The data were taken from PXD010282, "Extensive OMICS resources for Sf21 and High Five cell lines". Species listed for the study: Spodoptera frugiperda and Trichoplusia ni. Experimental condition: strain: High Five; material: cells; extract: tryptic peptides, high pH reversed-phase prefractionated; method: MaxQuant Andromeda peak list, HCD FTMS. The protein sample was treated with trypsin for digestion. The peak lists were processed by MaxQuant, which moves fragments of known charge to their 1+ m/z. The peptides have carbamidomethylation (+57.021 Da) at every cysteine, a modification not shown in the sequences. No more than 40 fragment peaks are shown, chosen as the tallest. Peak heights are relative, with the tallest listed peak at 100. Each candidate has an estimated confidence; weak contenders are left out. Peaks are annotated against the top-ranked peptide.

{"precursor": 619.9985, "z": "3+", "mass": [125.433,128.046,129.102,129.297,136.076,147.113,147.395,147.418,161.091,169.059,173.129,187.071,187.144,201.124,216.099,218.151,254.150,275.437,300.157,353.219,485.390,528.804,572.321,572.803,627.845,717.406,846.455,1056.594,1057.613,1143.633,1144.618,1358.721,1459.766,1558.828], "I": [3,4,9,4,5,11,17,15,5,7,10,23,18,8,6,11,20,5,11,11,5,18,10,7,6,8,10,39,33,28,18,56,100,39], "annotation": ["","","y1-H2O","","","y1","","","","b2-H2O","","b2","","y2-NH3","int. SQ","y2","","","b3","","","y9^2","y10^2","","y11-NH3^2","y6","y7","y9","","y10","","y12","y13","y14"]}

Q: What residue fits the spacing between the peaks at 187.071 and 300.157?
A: The interval measures 113.086 and matches leucine or isoleucine (L/I), residue mass 113.084.

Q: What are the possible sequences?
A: EGIVTSQSPIEKEEIAK (0.99)

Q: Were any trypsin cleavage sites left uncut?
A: Cleavage was missed after K12, for a total of 1.

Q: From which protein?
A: Heat shock protein 75 kDa, mitochondrial (LOC113508241, A0A7E5X1F1, Trichoplusia ni), residues 444 to 460.

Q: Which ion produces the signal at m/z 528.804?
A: The ion observed at m/z 528.804 is y9^2. It represents the last 9 residues (PIEKEEIAK), charge 2+.